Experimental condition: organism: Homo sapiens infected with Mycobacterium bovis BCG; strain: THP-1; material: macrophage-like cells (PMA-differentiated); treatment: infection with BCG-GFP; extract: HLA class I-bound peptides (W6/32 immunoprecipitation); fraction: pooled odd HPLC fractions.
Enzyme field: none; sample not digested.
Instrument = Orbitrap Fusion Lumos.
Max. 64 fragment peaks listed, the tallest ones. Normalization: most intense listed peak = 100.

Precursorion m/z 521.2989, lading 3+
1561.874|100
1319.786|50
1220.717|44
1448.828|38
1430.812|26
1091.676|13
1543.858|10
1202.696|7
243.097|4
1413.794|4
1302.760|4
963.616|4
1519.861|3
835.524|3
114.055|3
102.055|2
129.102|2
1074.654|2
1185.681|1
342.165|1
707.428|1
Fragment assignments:
1561.874 → parent
1319.786 → y(10)
1220.717 → y(9)
1448.828 → y(11)
1430.812 → y(11)-H2O
1091.676 → y(8)
1202.696 → y(9)-H2O
243.097 → b(2)
1302.760 → y(10)-NH3
963.616 → y(7)
835.524 → y(6)
114.055 → b(1)
102.055 → Imm-E
1074.654 → y(8)-NH3
342.165 → b(3)
707.428 → y(5)
Interpretation: (+42.01)-AEVEQKKKRTFR (prob. 0.99)
Mods: acetylation on the N-terminus
Formula: C68H116N22O20
Theoretical neutral mass: 1560.8736 Da
Precursor error: +0.8 ppm
Intensity explained: 94%
Cleavages seen: 7 of 11
From protein: Small ribosomal subunit protein uS19 (RPS15, P62841)
Residues: 2-13
Measured neutral mass: 1560.875 Da